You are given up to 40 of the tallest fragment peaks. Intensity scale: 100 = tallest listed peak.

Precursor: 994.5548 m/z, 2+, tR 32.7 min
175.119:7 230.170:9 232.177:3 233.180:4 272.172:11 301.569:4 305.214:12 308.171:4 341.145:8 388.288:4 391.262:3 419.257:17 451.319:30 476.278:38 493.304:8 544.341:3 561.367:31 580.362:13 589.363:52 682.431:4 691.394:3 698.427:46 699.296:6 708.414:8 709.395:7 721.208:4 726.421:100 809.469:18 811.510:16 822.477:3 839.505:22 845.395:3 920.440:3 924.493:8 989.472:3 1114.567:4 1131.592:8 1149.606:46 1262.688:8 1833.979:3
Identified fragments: 305.214 = tag ion | 308.171 = int. GLH | 341.145 = int. PQD | 391.262 = a1 | 419.257 = b1 | 451.319 = y1 | 476.278 = b2 | 561.367 = a3 | 580.362 = y2 | 589.363 = b3 | 691.394 = y3-NH3 | 698.427 = a4 | 699.296 = int. PQDTQE | 708.414 = y3 | 709.395 = b4-NH3 | 726.421 = b4 | 809.469 = y4 | 811.510 = a5 | 822.477 = b5-NH3 | 839.505 = b5 | 924.493 = y5 | 1131.592 = y7-H2O | 1149.606 = y7 | 1262.688 = y8
Call: [TMTpro]-NGLHLPQDTQEK[TMTpro]
ID confidence: almost certain
Modified residues: a TMTpro tag on the N-terminus and a TMTpro tag on K12
Error: -1.7 ppm
Explained intensity: 87%
Bond coverage: 10 of 11
Species: Rattus norvegicus
Order not shown by the fragments: P6-Q7

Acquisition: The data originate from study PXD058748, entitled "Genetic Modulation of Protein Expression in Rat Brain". Source species: Rattus norvegicus. Sample conditions: material: whole brain. Protease: trypsin. Peptides were fragmented with HCD and the spectra were recorded on Orbitrap Fusion.